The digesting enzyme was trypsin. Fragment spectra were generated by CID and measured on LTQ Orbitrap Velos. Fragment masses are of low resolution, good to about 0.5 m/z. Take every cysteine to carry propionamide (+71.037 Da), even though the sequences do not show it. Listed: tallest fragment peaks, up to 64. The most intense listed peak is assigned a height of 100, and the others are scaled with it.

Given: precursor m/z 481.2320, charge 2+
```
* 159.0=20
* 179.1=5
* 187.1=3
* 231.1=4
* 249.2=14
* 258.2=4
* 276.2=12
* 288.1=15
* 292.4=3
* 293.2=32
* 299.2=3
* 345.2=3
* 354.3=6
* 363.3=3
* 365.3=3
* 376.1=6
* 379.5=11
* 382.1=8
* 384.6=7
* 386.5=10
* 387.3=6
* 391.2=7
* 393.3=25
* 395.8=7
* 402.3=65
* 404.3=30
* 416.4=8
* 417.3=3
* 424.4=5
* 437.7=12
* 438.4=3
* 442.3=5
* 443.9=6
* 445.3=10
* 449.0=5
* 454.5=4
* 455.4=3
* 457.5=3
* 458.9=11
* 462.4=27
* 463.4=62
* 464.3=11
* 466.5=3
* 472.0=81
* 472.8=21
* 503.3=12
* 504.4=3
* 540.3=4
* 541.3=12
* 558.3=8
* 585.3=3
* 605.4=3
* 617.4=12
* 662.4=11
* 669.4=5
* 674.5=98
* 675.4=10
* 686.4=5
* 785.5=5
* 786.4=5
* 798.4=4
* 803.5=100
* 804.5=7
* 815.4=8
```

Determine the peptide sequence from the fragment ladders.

The neutral mass is 960.449 Da for the 2+ precursor at m/z 481.2320.

y ladder (C-terminus first), start = water + proton (19.018):
y2 276.2: +257.2 = maybe A + W, or E + K/Q, or R + T; order not shown
y3 404.3: +128.1 = K/Q
y4 503.3: +99.0 = V
y5 617.4: +114.1 = N
y6 674.5: +57.1 = G
y7 803.5: +129.0 = E
MH+ - last y ion: 158.0 = maybe A + S, or G + T; order not shown

With a proton (1.007) as the starting point, the b ladder from the N-terminus reads:
b2 159.0: +158.0 = maybe A + S, or G + T; order not shown
b3 288.1: +129.1 = E
b4 345.2: +57.1 = G
b6 558.3: +213.1 = maybe G + R, or N + V; order not shown
b7 686.4: +128.1 = K/Q
b8 815.4: +129.0 = E
Between the last b ion and the whole peptide (MH+ - H2O): 128.0 = K/Q

Reading, N- to C-terminus: (158.0 Da)EGNV(K/Q)E(K/Q) (unresolved stretches are given as masses).

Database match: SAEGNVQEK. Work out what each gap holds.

158.0 = SA (calculated 158.069)
Peptide mass: 960.451 Da (calculated).

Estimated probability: 99%
Peak labels: 159.0 b2, 258.2 y2-H2O, 276.2 y2, 288.1 b3, 345.2 b4, 393.3 y7-H2O(2+), 402.3 y7(2+), 404.3 y3, 437.7 y8(2+), 442.3 b5-NH3, 472.0 parent-H2O(2+), 503.3 y4, 504.4 y4 iso1, 540.3 b6-H2O, 541.3 b6-NH3, 558.3 b6, 617.4 y5, 669.4 b7-NH3, 674.5 y6, 675.4 y6 iso1, 686.4 b7, 785.5 y7-H2O, 786.4 y7-NH3, 798.4 b8-NH3, 803.5 y7, 804.5 y7 iso1, 815.4 b8